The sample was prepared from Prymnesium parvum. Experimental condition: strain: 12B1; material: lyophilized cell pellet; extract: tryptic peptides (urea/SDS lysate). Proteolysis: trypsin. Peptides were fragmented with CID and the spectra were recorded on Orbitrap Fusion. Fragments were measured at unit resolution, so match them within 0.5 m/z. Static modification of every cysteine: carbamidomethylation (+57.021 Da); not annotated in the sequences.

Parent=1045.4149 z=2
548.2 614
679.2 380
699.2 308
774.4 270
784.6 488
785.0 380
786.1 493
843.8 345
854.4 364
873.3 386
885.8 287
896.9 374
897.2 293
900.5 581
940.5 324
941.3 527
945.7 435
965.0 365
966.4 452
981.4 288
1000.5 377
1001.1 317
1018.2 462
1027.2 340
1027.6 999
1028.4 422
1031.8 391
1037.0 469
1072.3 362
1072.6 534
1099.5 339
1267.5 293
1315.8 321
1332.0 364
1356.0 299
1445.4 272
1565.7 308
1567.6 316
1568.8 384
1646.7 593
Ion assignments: 548.2: y4; 679.2: y5 +M; 941.3: y7 +DF; 1072.3: y8 +M; 1646.7: y14; 873.3: y15^2 +V; 966.4: y17^2 +GE
Assignment: SAGEVDSGDTVMDFMDEER (0.90)
PTMs: none; Theoretical neutral mass: 2088.8252 Da; Share of listed intensity explained: 21%; Bonds covered: 7 of 18; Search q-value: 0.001; Order not fixed by the main ion series: S1-A2, G3-E4, D6-V11, D13-F14, D16-R19